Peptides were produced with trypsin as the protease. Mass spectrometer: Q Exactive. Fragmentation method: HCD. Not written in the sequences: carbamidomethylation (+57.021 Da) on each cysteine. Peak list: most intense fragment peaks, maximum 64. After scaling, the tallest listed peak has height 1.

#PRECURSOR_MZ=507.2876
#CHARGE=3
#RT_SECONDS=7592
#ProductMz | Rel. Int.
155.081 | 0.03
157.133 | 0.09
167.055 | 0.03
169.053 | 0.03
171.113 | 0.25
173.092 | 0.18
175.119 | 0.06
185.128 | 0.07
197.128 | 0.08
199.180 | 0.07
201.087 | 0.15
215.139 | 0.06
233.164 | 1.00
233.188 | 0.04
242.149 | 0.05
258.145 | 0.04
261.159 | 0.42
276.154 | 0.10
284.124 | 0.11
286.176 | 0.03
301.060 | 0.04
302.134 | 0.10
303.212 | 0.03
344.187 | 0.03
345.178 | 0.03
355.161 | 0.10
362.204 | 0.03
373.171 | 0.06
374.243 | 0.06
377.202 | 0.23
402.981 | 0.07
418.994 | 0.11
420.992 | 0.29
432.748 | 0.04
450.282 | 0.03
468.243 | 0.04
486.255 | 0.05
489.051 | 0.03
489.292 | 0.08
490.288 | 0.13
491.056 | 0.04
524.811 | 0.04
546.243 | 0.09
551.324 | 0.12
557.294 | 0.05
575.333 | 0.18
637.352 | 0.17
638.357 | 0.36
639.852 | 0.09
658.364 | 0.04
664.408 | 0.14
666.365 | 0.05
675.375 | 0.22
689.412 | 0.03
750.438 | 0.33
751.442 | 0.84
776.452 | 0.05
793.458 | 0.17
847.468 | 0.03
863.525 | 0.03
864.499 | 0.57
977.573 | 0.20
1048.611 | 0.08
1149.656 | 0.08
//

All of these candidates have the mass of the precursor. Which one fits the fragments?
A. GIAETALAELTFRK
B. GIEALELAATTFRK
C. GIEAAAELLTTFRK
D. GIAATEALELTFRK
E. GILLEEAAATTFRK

Candidate A: GIAETALAELTFRK.

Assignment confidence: 99%
Fragment annotation:
303.212	y2
450.282	y3
551.324	y4
664.408	y5
793.458	y6
864.499	y7
432.748	y7²⁺
977.573	y8
489.292	y8²⁺
1048.611	y9
524.811	y9²⁺
1149.656	y10
575.333	y10²⁺
639.852	y11²⁺
675.375	y12²⁺
171.113	b2
242.149	b3
847.468	y7-NH3
666.365	y12-H2O²⁺
638.357	b7-H2O
284.124	internal-AET-H2O
286.176	internal-TAL
302.134	internal-AET
362.204	internal-LTF
373.171	internal-AETA
Probable co-eluting peptide: FLLFITEK (2+, m/z 505.80): b2 261.159, y2 276.154, b3 374.243, y3 377.202, y4 490.288, y5 637.352, y6 750.438, y7 863.525